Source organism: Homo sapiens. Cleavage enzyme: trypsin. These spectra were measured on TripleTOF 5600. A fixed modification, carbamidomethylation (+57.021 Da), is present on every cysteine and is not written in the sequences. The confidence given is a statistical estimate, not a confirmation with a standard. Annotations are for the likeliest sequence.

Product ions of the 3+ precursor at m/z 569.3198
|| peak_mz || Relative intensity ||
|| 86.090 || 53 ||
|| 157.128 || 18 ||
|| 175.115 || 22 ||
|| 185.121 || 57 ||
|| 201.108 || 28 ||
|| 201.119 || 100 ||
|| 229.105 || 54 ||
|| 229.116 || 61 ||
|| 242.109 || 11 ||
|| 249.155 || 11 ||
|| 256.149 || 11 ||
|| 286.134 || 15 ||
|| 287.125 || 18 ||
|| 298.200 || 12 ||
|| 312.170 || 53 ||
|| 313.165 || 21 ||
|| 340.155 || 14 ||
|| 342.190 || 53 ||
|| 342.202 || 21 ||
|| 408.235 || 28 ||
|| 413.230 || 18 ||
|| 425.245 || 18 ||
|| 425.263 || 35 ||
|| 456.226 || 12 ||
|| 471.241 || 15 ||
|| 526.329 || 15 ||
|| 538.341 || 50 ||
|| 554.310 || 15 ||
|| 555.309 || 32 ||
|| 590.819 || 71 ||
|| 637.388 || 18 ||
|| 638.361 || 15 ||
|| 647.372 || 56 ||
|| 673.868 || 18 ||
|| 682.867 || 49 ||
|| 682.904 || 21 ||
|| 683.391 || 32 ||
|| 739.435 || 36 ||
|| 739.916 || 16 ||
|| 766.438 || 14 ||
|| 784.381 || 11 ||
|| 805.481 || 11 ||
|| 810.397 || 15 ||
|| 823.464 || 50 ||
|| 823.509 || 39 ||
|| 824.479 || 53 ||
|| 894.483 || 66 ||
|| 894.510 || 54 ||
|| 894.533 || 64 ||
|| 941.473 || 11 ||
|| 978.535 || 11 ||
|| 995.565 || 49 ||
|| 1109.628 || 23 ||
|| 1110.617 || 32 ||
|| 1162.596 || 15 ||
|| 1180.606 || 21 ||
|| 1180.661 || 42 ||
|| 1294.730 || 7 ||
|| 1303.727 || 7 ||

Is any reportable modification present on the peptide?
No modification to report.

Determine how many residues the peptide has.
Peptide length = 16 residues.

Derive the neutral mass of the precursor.
1704.938 Da, i.e. (m/z − 1.00728) × 3.

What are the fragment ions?
425.263 is y3, 538.341 is y4, 823.464 is y7, 894.510 is y8, 995.565 is y9, 1109.628 is y10, 555.309 is y10^2, 1180.661 is y11, 590.819 is y11^2, 647.372 is y12^2, 739.435 is y14^2, 229.116 is b2, 342.202 is b3, 526.329 is b5, 766.438 is b15^2, 408.235 is y3-NH3, 805.481 is y7-H2O, 978.535 is y9-NH3, 638.361 is y12-H2O^2, 673.868 is y13-H2O^2

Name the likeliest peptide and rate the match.
DLIALANTAGEVLLHR, 0.99

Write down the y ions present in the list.
y3, y4, y7, y8, y9, y10, y11, y12 and y14.

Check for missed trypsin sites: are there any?
Missed cleavages: none.

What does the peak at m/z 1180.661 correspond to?
m/z 1180.661 corresponds to y11, i.e. the last 11 residues (ANTAGEVLLHR), charge 1+.

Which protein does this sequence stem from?
Anaphase-promoting complex subunit 4 (ANAPC4, Q9UJX5), residues 33 to 48.